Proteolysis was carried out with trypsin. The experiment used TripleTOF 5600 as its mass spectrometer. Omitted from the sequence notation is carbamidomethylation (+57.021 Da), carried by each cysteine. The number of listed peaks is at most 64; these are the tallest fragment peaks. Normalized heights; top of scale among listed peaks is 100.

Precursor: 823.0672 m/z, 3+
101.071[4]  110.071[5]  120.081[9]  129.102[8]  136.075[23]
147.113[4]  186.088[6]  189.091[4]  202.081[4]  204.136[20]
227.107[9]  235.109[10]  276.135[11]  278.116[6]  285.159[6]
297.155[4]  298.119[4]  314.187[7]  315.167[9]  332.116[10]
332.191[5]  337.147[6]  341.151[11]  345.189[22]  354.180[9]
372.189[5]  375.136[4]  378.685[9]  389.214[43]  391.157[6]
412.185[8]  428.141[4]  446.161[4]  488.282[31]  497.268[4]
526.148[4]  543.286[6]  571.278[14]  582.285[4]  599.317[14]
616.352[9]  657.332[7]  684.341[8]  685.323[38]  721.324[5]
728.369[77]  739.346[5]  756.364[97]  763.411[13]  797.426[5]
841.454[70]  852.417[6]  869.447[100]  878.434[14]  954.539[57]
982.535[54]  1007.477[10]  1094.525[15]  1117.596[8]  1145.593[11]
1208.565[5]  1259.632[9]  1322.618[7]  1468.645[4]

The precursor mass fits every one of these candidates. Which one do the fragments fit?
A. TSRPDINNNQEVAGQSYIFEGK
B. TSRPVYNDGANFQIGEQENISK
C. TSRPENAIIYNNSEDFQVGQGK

Selected: C, TSRPENAIIYNNSEDFQVGQGK. b and y ions matched: 5 for A, 5 for B and 22 for C.

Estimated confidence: 0.99
Matched peaks:
147.113 → y1
204.136 → y2
332.191 → y3
389.214 → y4
488.282 → y5
616.352 → y6
763.411 → y7
878.434 → y8
1007.477 → y9
1094.525 → y10
1208.565 → y11
1322.618 → y12
189.091 → b2
345.189 → b3
571.278 → b5
685.323 → b6
756.364 → b7
378.685 → b7++
869.447 → b8
982.535 → b9
1145.593 → b10
1259.632 → b11
129.102 → y1-H2O
315.167 → y3-NH3
372.189 → y4-NH3
599.317 → y6-NH3
1468.645 → y13-NH3
739.346 → b7-NH3
852.417 → b8-NH3
543.286 → a5
657.332 → a6
728.369 → a7
841.454 → a8
954.539 → a9
1117.596 → a10
186.088 → int NA
202.081 → int NS
276.135 → int FQ
412.185 → int PENA
101.071 → Imm-Q
120.081 → Imm-F
136.075 → Imm-Y